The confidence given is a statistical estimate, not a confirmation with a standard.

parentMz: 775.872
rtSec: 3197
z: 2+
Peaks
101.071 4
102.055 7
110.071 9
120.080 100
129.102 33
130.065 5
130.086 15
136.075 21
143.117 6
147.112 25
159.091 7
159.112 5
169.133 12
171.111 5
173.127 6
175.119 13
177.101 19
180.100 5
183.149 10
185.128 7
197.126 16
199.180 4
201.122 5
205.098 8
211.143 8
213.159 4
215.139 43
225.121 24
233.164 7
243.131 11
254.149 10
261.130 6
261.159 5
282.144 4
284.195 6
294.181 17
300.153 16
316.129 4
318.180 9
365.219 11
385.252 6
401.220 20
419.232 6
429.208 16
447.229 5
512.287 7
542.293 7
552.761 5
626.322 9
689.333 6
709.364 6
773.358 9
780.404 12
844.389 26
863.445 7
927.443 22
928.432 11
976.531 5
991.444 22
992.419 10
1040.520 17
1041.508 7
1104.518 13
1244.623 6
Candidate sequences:
* ELGFLM[+15.9949]AM[+15.9949]NFAFK: 99%
Modified residues: oxidation on M6 and oxidation on M8 | Calculated monoisotopic mass: 1549.7309 Da | Matched intensity: 66% | Cleavages seen: 11 of 12
Peak assignments:
| m/z | ion |
|---|---|
| 102.055 | a1 |
| 120.080 | imm(F) |
| 129.102 | y1-H2O |
| 130.086 | y1-NH3 |
| 143.117 | LG-CO internal |
| 147.112 | y1 |
| 171.111 | LG internal |
| 177.101 | GF-CO internal |
| 205.098 | GF internal |
| 215.139 | a2 |
| 225.121 | b2-H2O |
| 233.164 | FL-CO internal |
| 243.131 | b2 |
| 261.159 | FL internal |
| 282.144 | b3-H2O |
| 294.181 | y2 |
| 300.153 | b3 |
| 318.180 | LGF internal |
| 365.219 | y3 |
| 429.208 | b4-H2O |
| 447.229 | b4 |
| 512.287 | y4 |
| 542.293 | b5-H2O |
| 552.761 | y9(2+) |
| 626.322 | y5 |
| 689.333 | b6-H2O |
| 709.364 | y6-CH4SO |
| 773.358 | y6 |
| 780.404 | y7-CH4SO |
| 844.389 | y7 |
| 991.444 | y8 |
| 1040.520 | y9-CH4SO |
| 1104.518 | y9 |

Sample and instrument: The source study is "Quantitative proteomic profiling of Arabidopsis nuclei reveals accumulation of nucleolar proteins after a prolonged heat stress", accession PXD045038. The biological source of the sample is Arabidopsis thaliana. Sample conditions: strain: Col-0; material: seedling nuclei; time: 15-day-old seedlings; medium: MS medium with 1% sucrose; extract: nuclear protein extract. Peptides were produced with trypsin as the protease. The spectra were recorded on Q Exactive Plus.